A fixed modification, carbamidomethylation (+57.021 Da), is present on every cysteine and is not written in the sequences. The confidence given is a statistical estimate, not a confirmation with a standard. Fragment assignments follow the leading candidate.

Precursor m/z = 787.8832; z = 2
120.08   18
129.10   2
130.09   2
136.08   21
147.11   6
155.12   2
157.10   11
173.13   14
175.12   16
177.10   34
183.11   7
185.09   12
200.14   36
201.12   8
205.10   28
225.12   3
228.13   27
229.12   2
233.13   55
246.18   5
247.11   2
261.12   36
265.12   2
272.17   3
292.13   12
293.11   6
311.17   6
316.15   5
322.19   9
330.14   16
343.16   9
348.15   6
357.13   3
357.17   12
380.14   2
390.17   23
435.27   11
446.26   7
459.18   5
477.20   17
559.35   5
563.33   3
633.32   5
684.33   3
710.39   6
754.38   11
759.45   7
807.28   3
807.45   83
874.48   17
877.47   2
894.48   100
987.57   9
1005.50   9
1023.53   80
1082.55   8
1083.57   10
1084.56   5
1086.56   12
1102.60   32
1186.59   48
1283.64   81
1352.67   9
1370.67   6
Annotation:
ion	m/z
imm. F	120.08
imm. Y	136.08
int SP-28	157.10
y1	175.12
a2	177.10
int SP	185.09
b2	205.10
int PY-28	233.13
int PY	261.12
int YE-28	265.12
b3	292.13
int YE	293.11
y2	322.19
int SPY-18	330.14
int SPY	348.15
int YES	380.14
int PYE	390.17
y3	435.27
int SPYE	477.20
y4	563.33
y10-18^2	633.32
y5	710.39
y6	807.45
y7-17	877.47
y7	894.48
y8-18	1005.50
y8	1023.53
y9	1186.59
y10	1283.64
y11-18	1352.67
y11	1370.67
Assignment: GFSPYESPFQLFR (99%)
Modified residues: none
Theoretical neutral mass: 1573.7565 Da
Share of listed intensity explained: 73%
Neutral mass: 1573.752 Da
Residues the ladder does not order: G1-F2

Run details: The sample derives from Verticillium dahliae JR2. Recorded for this sample: strain: JR2; material: mycelium; medium: simulated xylem medium; time: 2 days; extract: GFP pull-down eluate. Enzyme: trypsin. Instrument of acquisition: Q Exactive HF. The software merged each recognised isotope cluster into one peak at charge 1.